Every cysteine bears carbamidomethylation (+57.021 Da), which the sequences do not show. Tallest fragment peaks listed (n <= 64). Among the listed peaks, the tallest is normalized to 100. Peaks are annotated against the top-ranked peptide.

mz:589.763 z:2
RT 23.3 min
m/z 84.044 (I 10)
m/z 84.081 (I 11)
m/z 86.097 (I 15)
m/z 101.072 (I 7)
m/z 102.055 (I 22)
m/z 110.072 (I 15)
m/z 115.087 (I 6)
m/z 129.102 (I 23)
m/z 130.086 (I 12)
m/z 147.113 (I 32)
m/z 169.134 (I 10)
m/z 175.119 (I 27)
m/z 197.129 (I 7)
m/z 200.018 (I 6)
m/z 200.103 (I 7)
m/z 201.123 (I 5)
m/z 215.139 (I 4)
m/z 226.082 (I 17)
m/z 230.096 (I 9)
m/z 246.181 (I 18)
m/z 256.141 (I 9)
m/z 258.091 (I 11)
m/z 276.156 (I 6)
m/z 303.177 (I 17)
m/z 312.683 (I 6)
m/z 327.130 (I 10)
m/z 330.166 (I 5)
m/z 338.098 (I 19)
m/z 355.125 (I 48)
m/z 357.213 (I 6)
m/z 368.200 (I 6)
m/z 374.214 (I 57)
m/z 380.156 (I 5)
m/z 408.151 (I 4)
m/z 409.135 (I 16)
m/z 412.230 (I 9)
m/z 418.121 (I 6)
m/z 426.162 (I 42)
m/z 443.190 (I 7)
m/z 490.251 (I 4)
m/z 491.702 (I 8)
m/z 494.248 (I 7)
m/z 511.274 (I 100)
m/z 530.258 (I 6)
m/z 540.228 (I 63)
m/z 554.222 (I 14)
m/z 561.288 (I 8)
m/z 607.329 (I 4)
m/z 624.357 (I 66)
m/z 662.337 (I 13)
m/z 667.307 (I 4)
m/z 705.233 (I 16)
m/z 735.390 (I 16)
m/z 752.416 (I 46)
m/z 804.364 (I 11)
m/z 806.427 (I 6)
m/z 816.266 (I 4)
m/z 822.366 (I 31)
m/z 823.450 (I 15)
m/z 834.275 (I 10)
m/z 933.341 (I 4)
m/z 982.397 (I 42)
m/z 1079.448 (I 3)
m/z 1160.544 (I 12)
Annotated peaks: {"y1": 147.113, "y2": 246.181, "y4": 490.251, "y5": 561.288, "y6": 662.337, "y7": 822.366, "y8": 982.397, "y8²⁺": 491.702, "y9": 1079.448, "y9²⁺": 540.228, "b2": 197.129, "b8": 933.341, "y1-H2O": 129.102, "y1-NH3": 130.086, "y3-H2O": 357.213, "a2": 169.134, "internal-PCC": 418.121, "internal-PCCTAD": 705.233, "imm E-H2O": 84.044, "imm K-NH3": 84.081, "imm E": 102.055}
Possible peptides:
- VPCCTADEVK - 99%
Formula: C47H79N13O18S2
Calculated monoisotopic mass: 1177.5107 Da
Explained intensity: 33%
Cleavages seen: 8 of 9
Source protein: CoA-acylating methylmalonate-semialdehyde dehydrogenase (iolA, A0A0B7GY41)
Location: 38-47
Measured neutral mass: 1177.511 Da
Order taken from the database: D7-E8

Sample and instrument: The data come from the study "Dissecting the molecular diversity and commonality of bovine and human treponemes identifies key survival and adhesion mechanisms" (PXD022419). Recorded for this sample: organism: Treponema phagedenis; material: cell pellet. Protease used: trypsin. The spectra were recorded on Q Exactive.